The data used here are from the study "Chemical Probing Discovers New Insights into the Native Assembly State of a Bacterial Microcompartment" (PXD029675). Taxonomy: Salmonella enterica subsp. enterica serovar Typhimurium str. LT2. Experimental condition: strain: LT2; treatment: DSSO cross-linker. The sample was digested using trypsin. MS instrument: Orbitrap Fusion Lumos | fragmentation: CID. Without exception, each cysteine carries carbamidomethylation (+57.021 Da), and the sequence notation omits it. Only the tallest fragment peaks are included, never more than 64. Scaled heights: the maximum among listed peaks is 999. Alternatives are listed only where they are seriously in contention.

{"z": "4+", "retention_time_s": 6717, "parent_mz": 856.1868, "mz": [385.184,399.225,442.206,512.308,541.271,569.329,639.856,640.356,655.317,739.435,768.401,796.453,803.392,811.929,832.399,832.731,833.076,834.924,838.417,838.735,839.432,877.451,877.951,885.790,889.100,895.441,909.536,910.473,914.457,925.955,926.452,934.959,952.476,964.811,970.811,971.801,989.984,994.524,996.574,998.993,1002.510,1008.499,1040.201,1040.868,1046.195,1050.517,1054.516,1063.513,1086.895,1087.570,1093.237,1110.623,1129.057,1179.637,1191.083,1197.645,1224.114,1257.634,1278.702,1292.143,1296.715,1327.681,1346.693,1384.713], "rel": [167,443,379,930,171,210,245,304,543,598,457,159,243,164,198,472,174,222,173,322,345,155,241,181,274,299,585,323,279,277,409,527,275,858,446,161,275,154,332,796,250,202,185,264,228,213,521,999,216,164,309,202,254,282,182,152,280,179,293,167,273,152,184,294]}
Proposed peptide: DGILIGGLGISGGSVEQDMDIAQTAIAAINVGTHQ
Confidence: 50%
Other contenders: DGILIGGIGISGGSVEQDMDIAQTAIAAINVGTHQ - 50%
Peak annotations (first sequence): 385.18 y3; 399.23 b4; 442.21 y4; 512.31 b5; 541.27 y5; 569.33 b6; 655.32 y6; 739.44 b8; 768.40 y7; 796.45 b9; 811.93 y16^2; 839.43 y8; 877.45 y17^2; 877.95 y17^2 13C; 909.54 b10; 910.47 y9; 925.96 y18-H2O^2; 926.45 y18-NH3^2; 934.96 y18^2; 989.98 y19-H2O^2; 996.57 b11; 998.99 y19^2; 1054.52 y20-H2O^2; 1063.51 y20^2; 1110.62 b13; 1179.64 b14-H2O; 1197.65 b14; 1278.70 b15-H2O; 1296.72 b15